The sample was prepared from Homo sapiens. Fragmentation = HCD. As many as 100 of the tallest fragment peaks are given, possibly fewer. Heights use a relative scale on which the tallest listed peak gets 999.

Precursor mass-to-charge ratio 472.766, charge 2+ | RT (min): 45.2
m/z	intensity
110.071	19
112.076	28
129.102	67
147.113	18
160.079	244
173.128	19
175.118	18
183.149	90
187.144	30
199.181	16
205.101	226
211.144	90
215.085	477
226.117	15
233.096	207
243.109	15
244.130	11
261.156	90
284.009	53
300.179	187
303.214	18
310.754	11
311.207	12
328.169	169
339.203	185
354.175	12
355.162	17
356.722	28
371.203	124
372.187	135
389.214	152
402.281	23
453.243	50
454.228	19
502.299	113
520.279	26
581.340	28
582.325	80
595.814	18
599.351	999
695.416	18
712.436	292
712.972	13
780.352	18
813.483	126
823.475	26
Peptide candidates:
* MTLPIQNK	very high, 99%
Mods: none
Chemical formula: C41H73N11O12S
Calculated mass: 943.5161 Da
Backbone bonds with an ion: 7 of 7
Protein match: Ferrochelatase, mitochondrial (FECH, P22830)
Observed mass: 943.517 Da
Peak labels: 129.102 is y_1-H2O; 147.113 is y_1; 183.149 is internal LP-CO; 205.101 is a_2; 211.144 is internal LP; 215.085 is b_2-H2O; 233.096 is b_2; 243.109 is internal QN; 244.130 is y_2-NH3; 261.156 is y_2; 300.179 is y_5++; 328.169 is b_3-H2O; 339.203 is internal PIQ; 356.722 is y_6++; 371.203 is y_3-H2O; 372.187 is y_3-NH3; 389.214 is y_3; 453.243 is internal PIQN; 502.299 is y_4; 582.325 is y_5-NH3; 599.351 is y_5; 712.436 is y_6; 813.483 is y_7